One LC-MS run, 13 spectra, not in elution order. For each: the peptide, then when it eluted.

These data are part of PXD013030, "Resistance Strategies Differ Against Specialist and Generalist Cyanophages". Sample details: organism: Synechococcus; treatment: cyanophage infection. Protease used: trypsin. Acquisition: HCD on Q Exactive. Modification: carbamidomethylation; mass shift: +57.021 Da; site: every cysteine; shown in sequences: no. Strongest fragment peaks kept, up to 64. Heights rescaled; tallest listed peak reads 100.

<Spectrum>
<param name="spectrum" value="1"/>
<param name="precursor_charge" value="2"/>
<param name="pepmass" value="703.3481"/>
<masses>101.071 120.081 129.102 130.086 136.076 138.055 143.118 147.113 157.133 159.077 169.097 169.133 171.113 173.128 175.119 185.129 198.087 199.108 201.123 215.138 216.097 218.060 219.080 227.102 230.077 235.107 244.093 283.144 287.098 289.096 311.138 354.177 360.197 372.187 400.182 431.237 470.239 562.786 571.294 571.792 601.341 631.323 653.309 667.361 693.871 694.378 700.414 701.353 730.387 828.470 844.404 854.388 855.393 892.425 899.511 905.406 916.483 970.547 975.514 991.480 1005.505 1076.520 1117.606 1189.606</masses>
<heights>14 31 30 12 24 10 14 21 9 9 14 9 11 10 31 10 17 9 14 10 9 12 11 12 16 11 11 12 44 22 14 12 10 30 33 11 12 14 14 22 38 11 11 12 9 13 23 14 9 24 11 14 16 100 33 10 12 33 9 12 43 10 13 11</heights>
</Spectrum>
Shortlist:
- GCAFAAQVGIAGGAR (90%)
Peak identities: 601.34 -> y7, 899.51 -> y10, 970.55 -> y11, 175.12 -> y1, 120.08 -> F immonium, 828.47 -> y9, 700.41 -> y8, 289.10 -> b3, 101.07 -> Q immonium, 1117.61 -> y12, 218.06 -> b2, 431.24 -> y5, 360.20 -> y4
Retention time: 120.3 min

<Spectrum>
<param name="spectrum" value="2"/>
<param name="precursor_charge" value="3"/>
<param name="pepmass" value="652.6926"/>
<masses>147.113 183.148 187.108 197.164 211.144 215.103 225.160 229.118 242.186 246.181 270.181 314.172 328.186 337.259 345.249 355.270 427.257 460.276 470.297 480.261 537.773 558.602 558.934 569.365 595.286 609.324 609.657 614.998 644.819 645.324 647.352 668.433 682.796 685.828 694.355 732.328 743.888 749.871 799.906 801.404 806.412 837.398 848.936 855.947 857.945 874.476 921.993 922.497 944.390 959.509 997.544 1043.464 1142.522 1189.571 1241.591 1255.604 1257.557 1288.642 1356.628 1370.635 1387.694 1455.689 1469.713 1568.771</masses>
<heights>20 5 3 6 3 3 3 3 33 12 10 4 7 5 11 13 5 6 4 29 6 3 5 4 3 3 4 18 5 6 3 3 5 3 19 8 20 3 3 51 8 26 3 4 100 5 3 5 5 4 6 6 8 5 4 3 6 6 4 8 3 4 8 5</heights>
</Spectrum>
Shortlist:
- LKIDVVVDDERVDDVVK (99%)
Peak identities: 857.95 -> y15++, 801.40 -> y14++, 242.19 -> b2, 480.26 -> y8++, 147.11 -> y1, 743.89 -> y13++, 694.36 -> y12++, 615.00 -> y16+++, 355.27 -> b3, 246.18 -> y2, 345.25 -> y3, 806.41 -> b14++, 328.19 -> int. IDV, 460.28 -> y4, 1288.64 -> y11, 645.32 -> y11++ iso1, 537.77 -> y9++, 1189.57 -> y10, 644.82 -> y11++, 922.50 -> y16++ iso1, 337.26 -> b3-H2O, 427.26 -> int. IDVV, 314.17 -> int. DVV, 855.95 -> b15++, 569.37 -> b5, 470.30 -> b4, 959.51 -> y8, 225.16 -> b2-NH3, 215.10 -> int. DV, 921.99 -> y16++, 229.12 -> int. ID, 668.43 -> b6, 848.94 -> y15-H2O++, 1387.69 -> y12, 187.11 -> int. DV-CO, 595.29 -> y10++
Retention time: 146.0 min

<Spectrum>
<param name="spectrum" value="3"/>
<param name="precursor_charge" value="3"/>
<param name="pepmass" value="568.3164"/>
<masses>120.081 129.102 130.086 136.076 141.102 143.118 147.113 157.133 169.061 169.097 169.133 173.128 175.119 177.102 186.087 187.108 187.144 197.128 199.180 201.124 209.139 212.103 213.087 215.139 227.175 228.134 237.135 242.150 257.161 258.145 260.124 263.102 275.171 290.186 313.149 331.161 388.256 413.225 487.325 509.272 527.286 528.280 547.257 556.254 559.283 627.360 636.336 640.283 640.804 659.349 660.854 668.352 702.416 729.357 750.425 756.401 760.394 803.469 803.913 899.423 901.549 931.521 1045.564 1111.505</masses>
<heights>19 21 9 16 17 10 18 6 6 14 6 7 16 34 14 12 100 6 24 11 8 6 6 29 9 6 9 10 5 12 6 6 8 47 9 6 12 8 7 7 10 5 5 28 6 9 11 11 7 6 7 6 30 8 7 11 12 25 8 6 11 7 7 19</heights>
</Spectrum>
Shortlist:
- TITGTALNQTSQVLQK (99%)
Peak identities: 187.14 -> a2, 702.42 -> y6, 215.14 -> b2, 803.47 -> y7, 129.10 -> y1-H2O, 147.11 -> y1, 258.15 -> y2-NH3, 388.26 -> y3, 527.29 -> b6-H2O, 130.09 -> y1-NH3, 275.17 -> y2, 1045.56 -> y9, 487.33 -> y4, 931.52 -> y8, 260.12 -> int. TGT, 197.13 -> b2-H2O, 331.16 -> int. TGTA, 257.16 -> y2-H2O
Retention time: 125.7 min

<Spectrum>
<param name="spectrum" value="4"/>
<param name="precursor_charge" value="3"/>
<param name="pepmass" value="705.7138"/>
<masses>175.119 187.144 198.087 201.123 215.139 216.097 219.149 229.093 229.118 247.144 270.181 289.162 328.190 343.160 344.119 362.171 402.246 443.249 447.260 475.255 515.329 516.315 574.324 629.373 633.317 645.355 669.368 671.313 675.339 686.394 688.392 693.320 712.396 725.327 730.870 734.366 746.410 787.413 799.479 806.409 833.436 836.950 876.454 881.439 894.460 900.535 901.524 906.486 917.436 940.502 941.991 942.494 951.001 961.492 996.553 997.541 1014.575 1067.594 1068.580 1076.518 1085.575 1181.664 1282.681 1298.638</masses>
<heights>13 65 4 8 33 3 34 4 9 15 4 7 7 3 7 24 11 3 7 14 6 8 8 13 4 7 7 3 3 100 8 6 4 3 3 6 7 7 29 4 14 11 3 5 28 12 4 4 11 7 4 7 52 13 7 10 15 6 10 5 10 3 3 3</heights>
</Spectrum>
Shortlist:
- TLLDVIRDLDGASTELVER (99%)
Peak identities: 187.14 -> a2, 951.00 -> y17++, 215.14 -> b2, 894.46 -> y16++, 833.44 -> y7, 961.49 -> y9, 175.12 -> y1, 836.95 -> y15++, 516.32 -> y4, 787.41 -> y14++, 746.41 -> y6, 942.49 -> y17-NH3++, 645.36 -> y5, 1076.52 -> y10, 941.99 -> y17-H2O++, 906.49 -> b17++, 198.09 -> int. GAS-H2O, 730.87 -> y13++, 443.25 -> b4, 216.10 -> int. GAS
Probably co-isolated: FVDLVNNDLANTIGNLLNR/3 at m/z 705.71, with 247.14 -> b2, 289.16 -> y2, 362.17 -> b3, 402.25 -> y3, 475.26 -> b4, 515.33 -> y4, 574.32 -> b5, 629.37 -> y5, 686.39 -> y6, 799.48 -> y7, 917.44 -> b8, 1014.58 -> y9
Retention time: 227.4 min

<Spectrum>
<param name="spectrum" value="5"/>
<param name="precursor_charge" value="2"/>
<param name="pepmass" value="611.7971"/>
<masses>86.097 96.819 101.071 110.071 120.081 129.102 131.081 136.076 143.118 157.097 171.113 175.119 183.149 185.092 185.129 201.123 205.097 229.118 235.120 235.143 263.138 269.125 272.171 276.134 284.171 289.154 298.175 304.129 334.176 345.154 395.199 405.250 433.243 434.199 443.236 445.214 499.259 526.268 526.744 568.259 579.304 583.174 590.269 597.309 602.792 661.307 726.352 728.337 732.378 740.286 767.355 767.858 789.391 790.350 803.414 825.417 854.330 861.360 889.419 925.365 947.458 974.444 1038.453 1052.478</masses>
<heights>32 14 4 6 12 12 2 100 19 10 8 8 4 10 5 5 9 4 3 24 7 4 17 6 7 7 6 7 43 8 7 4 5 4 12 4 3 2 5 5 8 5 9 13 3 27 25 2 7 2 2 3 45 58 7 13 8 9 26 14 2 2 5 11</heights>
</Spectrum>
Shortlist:
- GLYVEAM[Oxidation]GNPR (99%)
Peak identities: 136.08 -> Y immonium, 790.35 -> y7, 334.18 -> b3, 86.10 -> L/I immonium, 661.31 -> y6, 889.42 -> y8, 726.35 -> y7-CH4SO, 235.14 -> int. YV-CO, 143.12 -> a2, 272.17 -> y2, 597.31 -> y6-CH4SO, 825.42 -> y8-CH4SO, 443.24 -> y4, 1052.48 -> y9, 590.27 -> y5, 171.11 -> b2, 175.12 -> y1, 263.14 -> int. YV, 201.12 -> int. VE-CO, 433.24 -> b4, 526.74 -> y9++, 405.25 -> a4, 269.13 -> int. GNP, 229.12 -> int. VE, 445.21 -> y8++, 602.79 -> p-H2O++
Retention time: 79.0 min

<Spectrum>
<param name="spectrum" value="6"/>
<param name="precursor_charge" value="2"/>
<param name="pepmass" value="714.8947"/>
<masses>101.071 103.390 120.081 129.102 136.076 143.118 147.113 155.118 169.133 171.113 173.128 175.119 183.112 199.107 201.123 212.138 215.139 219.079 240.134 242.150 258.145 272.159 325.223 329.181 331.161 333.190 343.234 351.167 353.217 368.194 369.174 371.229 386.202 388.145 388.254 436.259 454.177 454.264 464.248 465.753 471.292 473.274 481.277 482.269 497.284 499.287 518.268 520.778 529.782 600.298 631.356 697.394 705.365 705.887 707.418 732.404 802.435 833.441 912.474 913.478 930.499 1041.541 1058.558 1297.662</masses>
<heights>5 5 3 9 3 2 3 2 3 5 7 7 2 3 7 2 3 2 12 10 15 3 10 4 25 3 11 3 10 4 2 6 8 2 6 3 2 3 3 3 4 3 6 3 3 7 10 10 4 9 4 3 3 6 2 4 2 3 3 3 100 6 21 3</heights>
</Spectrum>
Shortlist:
- LGSIQPTTLGQASR (99%)
Peak identities: 930.50 -> y9, 1058.56 -> y10, 258.15 -> b3, 240.13 -> b3-H2O, 343.23 -> a4, 520.78 -> y10-H2O++, 242.15 -> int. IQ, 353.22 -> b4-H2O, 518.27 -> y5, 386.20 -> int. GSIQ, 201.12 -> int. SI, 499.29 -> b5, 173.13 -> int. SI-CO, 175.12 -> y1, 481.28 -> b5-H2O, 371.23 -> b4, 1041.54 -> y10-NH3, 705.89 -> p-H2O++, 101.07 -> Q immonium, 171.11 -> b2, 529.78 -> y10++, 329.18 -> int. SIQ, 732.40 -> y7, 631.36 -> y6, 471.29 -> a5, 833.44 -> y8, 272.16 -> int. TLG, 465.75 -> y9++, 199.11 -> int. PT, 913.48 -> y9-NH3, 697.39 -> b7, 333.19 -> y3, 215.14 -> int. TL, 183.11 -> int. SI-H2O, 143.12 -> a2
Retention time: 100.3 min

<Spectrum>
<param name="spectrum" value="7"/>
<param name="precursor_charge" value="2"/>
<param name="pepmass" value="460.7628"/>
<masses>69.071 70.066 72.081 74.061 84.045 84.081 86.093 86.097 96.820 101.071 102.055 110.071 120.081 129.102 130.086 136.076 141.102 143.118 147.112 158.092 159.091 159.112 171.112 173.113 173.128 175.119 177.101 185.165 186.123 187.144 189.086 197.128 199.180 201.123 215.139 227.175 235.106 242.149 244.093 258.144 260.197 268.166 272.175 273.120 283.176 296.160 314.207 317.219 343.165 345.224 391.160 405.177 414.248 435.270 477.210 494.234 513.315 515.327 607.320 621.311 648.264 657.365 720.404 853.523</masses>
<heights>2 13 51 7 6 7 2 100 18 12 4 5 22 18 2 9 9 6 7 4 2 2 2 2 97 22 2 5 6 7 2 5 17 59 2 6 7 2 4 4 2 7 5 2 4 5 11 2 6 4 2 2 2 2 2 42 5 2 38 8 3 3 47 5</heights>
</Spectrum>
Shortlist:
- TVIIGFDR (98%)
Peak identities: 86.10 -> L/I immonium, 173.13 -> a2, 201.12 -> b2, 72.08 -> V immonium, 720.40 -> y6, 494.23 -> y4, 607.32 -> y5, 120.08 -> F immonium, 175.12 -> y1, 199.18 -> int. II-CO, 314.21 -> b3, 74.06 -> a1, 143.12 -> int. IG-CO, 227.18 -> int. II, 158.09 -> y1-NH3, 171.11 -> int. IG, 477.21 -> y4-NH3, 273.12 -> y2-NH3
Retention time: 119.1 min

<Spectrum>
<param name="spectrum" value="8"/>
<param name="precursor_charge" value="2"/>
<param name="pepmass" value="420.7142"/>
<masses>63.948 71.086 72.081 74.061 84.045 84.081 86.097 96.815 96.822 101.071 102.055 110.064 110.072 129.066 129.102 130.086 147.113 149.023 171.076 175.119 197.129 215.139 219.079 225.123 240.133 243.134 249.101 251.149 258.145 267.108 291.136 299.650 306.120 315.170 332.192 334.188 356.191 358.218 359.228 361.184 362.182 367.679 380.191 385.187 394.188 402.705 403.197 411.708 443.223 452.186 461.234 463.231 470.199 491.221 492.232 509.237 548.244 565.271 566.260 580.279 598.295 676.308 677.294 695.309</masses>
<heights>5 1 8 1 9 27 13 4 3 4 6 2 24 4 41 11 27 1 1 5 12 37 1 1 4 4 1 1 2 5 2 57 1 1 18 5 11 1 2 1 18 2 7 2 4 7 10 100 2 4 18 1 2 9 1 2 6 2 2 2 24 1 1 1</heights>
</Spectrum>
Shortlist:
- EIHEGQK (99%)
Peak identities: 411.71 -> p-H2O++, 299.65 -> y5++, 129.10 -> y1-H2O, 215.14 -> a2, 84.08 -> K-NH3 immonium, 147.11 -> y1, 110.07 -> H immonium, 598.30 -> y5, 362.18 -> b3-H2O, 461.23 -> y4, 332.19 -> y3, 86.10 -> L/I immonium, 130.09 -> y1-NH3, 356.19 -> y6++, 84.05 -> E-H2O immonium, 491.22 -> b4-H2O, 380.19 -> b3, 102.06 -> a1, 548.24 -> b5-H2O, 267.11 -> int. HE, 452.19 -> int. HEGQ, 101.07 -> Q immonium, 243.13 -> b2, 291.14 -> y5-NH3++, 443.22 -> y4-H2O, 580.28 -> y5-H2O, 509.24 -> b4, 566.26 -> b5, 258.15 -> y2-NH3, 225.12 -> b2-H2O, 677.29 -> b6-NH3, 676.31 -> b6-H2O, 251.15 -> int. IH, 315.17 -> y3-NH3
Retention time: 33.1 min

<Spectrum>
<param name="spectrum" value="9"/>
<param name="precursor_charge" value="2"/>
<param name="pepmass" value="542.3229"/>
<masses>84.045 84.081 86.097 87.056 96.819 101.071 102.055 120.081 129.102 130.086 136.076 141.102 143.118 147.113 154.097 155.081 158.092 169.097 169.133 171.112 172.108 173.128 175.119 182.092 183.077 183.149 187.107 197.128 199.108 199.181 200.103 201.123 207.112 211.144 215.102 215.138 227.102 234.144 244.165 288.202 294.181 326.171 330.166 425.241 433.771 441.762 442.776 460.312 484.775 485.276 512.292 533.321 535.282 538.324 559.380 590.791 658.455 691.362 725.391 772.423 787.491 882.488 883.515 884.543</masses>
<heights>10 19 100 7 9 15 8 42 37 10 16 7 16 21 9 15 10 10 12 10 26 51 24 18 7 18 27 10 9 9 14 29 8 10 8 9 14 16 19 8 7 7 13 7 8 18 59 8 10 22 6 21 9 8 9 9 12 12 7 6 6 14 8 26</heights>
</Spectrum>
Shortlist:
- QAPEVVLISK (99%)
Peak identities: 86.10 -> L/I immonium, 442.78 -> y8++, 129.10 -> y1-H2O, 884.54 -> y8, 172.11 -> a2, 533.32 -> p-H2O++, 147.11 -> y1, 84.08 -> K-NH3 immonium, 182.09 -> b2-H2O, 234.14 -> y2, 101.07 -> a1, 200.10 -> b2, 658.46 -> y6, 84.05 -> E-H2O immonium, 130.09 -> y1-NH3, 559.38 -> y5, 433.77 -> y8-H2O++, 538.32 -> int. PEVVL, 102.06 -> E immonium, 460.31 -> y4, 425.24 -> int. PEVV, 183.08 -> b2-NH3, 326.17 -> int. PEV, 787.49 -> y7
Retention time: 105.9 min

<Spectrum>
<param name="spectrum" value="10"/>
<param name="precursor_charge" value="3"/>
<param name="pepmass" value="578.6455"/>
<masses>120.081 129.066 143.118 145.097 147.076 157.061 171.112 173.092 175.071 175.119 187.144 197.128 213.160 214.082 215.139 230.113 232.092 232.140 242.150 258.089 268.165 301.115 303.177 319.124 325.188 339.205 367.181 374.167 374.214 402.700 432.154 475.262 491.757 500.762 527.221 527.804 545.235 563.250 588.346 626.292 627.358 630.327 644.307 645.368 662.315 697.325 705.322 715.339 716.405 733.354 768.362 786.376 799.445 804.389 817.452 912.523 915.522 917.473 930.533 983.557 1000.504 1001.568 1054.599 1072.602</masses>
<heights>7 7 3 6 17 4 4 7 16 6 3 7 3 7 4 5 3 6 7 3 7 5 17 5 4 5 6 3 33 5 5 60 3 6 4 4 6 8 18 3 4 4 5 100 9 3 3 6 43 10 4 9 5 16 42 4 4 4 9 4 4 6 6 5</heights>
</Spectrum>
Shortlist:
- SSGSMLVAALTAGLTAAGR (99%)
Peak identities: 645.37 -> y7, 475.26 -> y5, 716.41 -> y8, 817.45 -> y9, 374.21 -> y4, 588.35 -> y6, 147.08 -> a2, 303.18 -> y3, 175.07 -> b2, 804.39 -> b9, 733.35 -> b8, 662.32 -> b7, 930.53 -> y10, 786.38 -> b9-H2O, 563.25 -> b6, 173.09 -> int. TA, 129.07 -> int. AG, 197.13 -> int. LT-H2O, 214.08 -> b3-H2O, 242.15 -> int. VAA, 545.24 -> b6-H2O, 145.10 -> int. TA-CO, 232.14 -> y2, 1054.60 -> y12-H2O, 1001.57 -> y11, 715.34 -> b8-H2O, 175.12 -> y1, 1072.60 -> y12, 432.15 -> b5-H2O, 230.11 -> int. TAG, 644.31 -> b7-H2O, 799.45 -> y9-H2O, 301.12 -> b4-H2O, 319.12 -> b4, 215.14 -> int. LT, 983.56 -> y11-H2O, 912.52 -> y10-H2O, 157.06 -> b2-H2O, 917.47 -> b10, 527.80 -> y12-H2O++, 1000.50 -> b11-H2O, 171.11 -> int. VA, 627.36 -> y7-H2O, 187.14 -> int. LT-CO, 213.16 -> int. LV, 143.12 -> int. VA-CO, 232.09 -> b3
Retention time: 227.5 min

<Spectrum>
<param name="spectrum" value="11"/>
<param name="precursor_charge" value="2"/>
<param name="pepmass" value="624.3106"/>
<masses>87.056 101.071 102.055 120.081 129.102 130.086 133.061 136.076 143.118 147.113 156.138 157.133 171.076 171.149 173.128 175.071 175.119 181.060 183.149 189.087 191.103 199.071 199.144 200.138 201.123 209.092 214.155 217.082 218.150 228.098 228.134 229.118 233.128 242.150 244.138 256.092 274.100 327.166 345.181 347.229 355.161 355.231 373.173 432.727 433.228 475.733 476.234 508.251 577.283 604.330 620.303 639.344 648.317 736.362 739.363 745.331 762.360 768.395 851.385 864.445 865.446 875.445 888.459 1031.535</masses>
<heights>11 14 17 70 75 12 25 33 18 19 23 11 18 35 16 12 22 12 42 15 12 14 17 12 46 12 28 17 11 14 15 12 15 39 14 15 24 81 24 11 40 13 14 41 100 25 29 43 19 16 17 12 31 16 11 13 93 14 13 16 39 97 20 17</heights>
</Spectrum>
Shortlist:
- ESGVINADDLSK (99%)
Peak identities: 875.45 -> y8, 762.36 -> y7, 129.10 -> y1-H2O, 355.16 -> b4-H2O, 648.32 -> y6, 274.10 -> b3, 577.28 -> y5, 147.11 -> y1, 1031.54 -> y10, 102.06 -> a1, 217.08 -> b2, 189.09 -> a2, 256.09 -> b3-H2O, 373.17 -> b4, 199.07 -> b2-H2O, 745.33 -> y7-NH3, 130.09 -> y1-NH3, 87.06 -> N immonium, 347.23 -> y3
Retention time: 90.7 min

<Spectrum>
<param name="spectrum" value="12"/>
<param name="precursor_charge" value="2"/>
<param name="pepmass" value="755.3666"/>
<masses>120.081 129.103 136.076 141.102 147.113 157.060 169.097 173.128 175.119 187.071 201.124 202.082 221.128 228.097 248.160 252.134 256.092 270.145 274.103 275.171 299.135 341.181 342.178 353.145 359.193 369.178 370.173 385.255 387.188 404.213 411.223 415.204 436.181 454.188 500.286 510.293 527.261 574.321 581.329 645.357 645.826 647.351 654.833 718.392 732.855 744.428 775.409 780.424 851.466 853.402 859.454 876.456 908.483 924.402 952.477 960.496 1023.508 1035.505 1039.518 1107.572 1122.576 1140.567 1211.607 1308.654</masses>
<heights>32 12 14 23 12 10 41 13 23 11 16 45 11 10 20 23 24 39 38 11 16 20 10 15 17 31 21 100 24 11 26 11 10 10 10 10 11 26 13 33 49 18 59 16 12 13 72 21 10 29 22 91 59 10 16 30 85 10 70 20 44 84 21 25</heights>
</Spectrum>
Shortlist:
- SNPATYTGAFDPIR (99%)
Peak identities: 385.26 -> y3, 876.46 -> y8, 1140.57 -> y10, 775.41 -> y7, 1039.52 -> y9, 654.83 -> y12++, 645.83 -> y12-H2O++, 202.08 -> b2, 169.10 -> int. PA, 270.15 -> int. PAT, 120.08 -> F immonium, 1308.65 -> y12, 252.13 -> int. PAT-H2O, 175.12 -> y1, 141.10 -> int. PA-CO, 370.17 -> b4, 1211.61 -> y11, 647.35 -> y5, 299.14 -> b3, 718.39 -> y6, 353.15 -> b4-NH3, 136.08 -> Y immonium, 342.18 -> a4, 454.19 -> b5-NH3, 500.29 -> y4
Retention time: 137.2 min

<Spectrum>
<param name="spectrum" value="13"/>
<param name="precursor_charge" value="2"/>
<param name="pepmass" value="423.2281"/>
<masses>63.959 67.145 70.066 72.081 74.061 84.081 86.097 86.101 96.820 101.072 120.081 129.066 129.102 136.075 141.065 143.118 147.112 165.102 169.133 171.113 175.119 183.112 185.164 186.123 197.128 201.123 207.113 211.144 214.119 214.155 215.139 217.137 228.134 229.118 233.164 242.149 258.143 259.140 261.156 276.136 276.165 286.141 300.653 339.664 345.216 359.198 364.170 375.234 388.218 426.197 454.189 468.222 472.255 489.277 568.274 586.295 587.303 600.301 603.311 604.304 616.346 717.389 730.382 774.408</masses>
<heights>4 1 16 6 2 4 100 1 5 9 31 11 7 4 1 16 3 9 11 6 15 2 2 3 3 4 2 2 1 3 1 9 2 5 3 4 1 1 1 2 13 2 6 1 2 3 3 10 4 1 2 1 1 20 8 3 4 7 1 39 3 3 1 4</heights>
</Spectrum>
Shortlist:
- QIDQVSR (85%)
Peak identities: 86.10 -> L/I immonium, 604.30 -> y5, 489.28 -> y4, 175.12 -> y1, 101.07 -> a1, 72.08 -> V immonium, 229.12 -> int. ID, 201.12 -> int. ID-CO, 242.15 -> b2, 214.16 -> a2, 717.39 -> y6, 586.30 -> y5-H2O, 359.20 -> y6++, 228.13 -> int. QV, 472.26 -> y4-NH3
Retention time: 55.8 min